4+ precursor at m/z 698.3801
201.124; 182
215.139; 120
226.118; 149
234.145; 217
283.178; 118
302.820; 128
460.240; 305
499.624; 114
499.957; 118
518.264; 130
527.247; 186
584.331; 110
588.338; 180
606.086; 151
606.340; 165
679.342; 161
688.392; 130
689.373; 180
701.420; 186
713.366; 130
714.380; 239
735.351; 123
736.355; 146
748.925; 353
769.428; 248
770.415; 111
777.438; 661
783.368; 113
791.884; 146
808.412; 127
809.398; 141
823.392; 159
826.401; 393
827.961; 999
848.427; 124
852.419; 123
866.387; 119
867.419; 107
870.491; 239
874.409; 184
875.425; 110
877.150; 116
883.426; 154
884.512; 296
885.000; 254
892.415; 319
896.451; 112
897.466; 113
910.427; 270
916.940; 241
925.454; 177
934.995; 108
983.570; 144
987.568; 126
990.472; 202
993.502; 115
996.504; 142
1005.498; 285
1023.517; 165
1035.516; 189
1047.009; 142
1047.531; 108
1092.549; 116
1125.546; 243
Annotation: 201.124 [a2] | 499.624 [y13^3] | 499.957 [y13^3 M+1] | 679.342 [b6] | 736.355 [b7] | 748.925 [y13^2] | 770.415 [y6-H2O] | 777.438 [y14^2] | 823.392 [b8] | 827.961 [y15^2] | 884.512 [y16^2] | 892.415 [b9-H2O] | 910.427 [b9] | 987.568 [y8] | 1005.498 [b10-H2O] | 1023.517 [b10]
Top hit: VEHEALGSSLLTGPEGLLAKERENLK, 0.90
Mods: none
Molecular formula: C121H204N34O41
Mass error: -0.4 ppm
Matched intensity: 36%
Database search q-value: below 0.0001
Protein's organism: Mus musculus
Residues whose order the peaks leave open: V1-L6, P14-L18, A19-K26
Looks chimeric with: KPLQEDDVAEIQHAEEFLIKPESK, charge 4, m/z 699.11; its peaks: 234.145 [y2] | 460.240 [y4] | 588.338 [y5] | 701.420 [y6] | 826.401 [b7] | 996.504 [b9] | 1125.546 [b10]

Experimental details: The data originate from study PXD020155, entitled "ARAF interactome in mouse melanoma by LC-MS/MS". Biological source: Mus musculus. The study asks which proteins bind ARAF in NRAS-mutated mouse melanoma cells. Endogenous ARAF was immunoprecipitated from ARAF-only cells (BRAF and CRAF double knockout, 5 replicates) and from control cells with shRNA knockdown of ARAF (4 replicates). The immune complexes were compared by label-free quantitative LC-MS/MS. Proteolytic enzyme: trypsin. Measured on Q Exactive HF-X (HCD).